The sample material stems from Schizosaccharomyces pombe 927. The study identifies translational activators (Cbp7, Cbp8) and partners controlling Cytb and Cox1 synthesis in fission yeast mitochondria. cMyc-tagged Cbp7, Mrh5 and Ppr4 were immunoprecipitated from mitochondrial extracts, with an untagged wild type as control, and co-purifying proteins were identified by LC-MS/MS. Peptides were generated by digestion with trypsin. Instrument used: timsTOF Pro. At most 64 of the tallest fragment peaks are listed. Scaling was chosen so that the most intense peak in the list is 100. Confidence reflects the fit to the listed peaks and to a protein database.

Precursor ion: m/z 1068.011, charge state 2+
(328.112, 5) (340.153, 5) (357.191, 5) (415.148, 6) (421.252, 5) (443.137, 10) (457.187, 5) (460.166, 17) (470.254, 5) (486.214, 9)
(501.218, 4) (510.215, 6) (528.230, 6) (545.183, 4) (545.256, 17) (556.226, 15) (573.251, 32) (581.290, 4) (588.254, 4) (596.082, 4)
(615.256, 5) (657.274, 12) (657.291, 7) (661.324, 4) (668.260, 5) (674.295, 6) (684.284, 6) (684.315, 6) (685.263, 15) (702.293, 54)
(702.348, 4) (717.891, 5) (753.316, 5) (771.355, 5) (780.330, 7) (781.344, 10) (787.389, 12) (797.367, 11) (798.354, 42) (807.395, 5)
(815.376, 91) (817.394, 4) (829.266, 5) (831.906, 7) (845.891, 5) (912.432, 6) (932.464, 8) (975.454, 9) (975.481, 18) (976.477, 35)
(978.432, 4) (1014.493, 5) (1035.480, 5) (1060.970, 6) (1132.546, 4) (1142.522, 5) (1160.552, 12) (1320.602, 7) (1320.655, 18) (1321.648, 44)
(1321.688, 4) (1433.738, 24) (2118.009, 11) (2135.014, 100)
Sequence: SEENLELPTFPASEESLSR
Conf.: highly likely, 90%
Elemental formula: C91H143N23O36 | Explained intensity: 63% | Organism: Schizosaccharomyces pombe
Peak assignments: 2135.014 p | 815.376 b(7) | 702.293 b(6) | 798.354 b(7)-NH3 | 573.251 b(5) | 1433.738 y(13) | 975.481 y(9) | 1320.655 y(12) | 460.166 b(4) | 545.256 a(5) | 556.226 b(5)-NH3 | 685.263 b(6)-NH3 | 1160.552 b(10) | 787.389 a(7) | 797.367 b(7)-H2O | 443.137 b(4)-NH3 | 912.432 b(8) | 684.284 b(6)-H2O | 328.112 b(3)-H2O | 807.395 y(7) | 1142.522 b(10)-H2O | 702.348 y(6)-H2O